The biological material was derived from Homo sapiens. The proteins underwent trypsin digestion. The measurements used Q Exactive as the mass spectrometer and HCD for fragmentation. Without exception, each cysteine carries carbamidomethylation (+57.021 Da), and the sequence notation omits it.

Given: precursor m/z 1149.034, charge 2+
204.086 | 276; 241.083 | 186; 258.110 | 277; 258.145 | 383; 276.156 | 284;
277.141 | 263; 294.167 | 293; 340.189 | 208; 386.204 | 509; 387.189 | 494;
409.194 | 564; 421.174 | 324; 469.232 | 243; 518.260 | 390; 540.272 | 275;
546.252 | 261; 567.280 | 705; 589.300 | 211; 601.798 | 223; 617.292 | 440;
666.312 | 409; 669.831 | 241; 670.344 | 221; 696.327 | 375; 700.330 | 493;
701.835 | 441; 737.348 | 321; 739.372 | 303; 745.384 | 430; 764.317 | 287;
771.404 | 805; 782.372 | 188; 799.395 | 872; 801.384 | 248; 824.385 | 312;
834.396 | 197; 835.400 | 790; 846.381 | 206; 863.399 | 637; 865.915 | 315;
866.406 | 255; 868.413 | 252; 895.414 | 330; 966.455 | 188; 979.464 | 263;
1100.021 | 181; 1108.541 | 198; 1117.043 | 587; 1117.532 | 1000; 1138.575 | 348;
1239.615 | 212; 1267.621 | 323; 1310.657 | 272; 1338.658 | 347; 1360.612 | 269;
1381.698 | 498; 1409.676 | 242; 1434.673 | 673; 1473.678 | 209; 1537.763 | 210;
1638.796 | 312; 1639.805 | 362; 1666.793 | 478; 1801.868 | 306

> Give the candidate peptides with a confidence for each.
HRDHAM(+15.99)VPLEEAAQEYQEK [0.99]

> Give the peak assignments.
258.110: int QE | 258.145: y2-H2O | 276.156: y2 | 277.141: b2-NH3 | 294.167: b2 | 340.189: int PLE | 386.204: y3-H2O | 387.189: y3-NH3 | 409.194: b3 | 421.174: int QEY | 469.232: int PLEE | 518.260: a4 | 540.272: int PLEEA | 546.252: b4 | 567.280: y4 | 589.300: a5 | 601.798: b10^2+ | 617.292: b5 | 666.312: b11^2+ | 696.327: y5 | 700.330: b6-CH4SO | 701.835: b12^2+ | 737.348: b13^2+ | 764.317: b6 | 799.395: b7-CH4SO | 801.384: b14^2+ | 824.385: y6 | 835.400: a7 | 846.381: b7-NH3 | 863.399: b7 | 865.915: b15^2+ | 895.414: y7 | 966.455: y8 | 1117.043: precursor-CH4SO^2+ | 1138.575: b10-CH4SO | 1267.621: b11-CH4SO | 1338.658: b12-CH4SO | 1434.673: y12 | 1473.678: b13 | 1537.763: b14-CH4SO | 1666.793: b15-CH4SO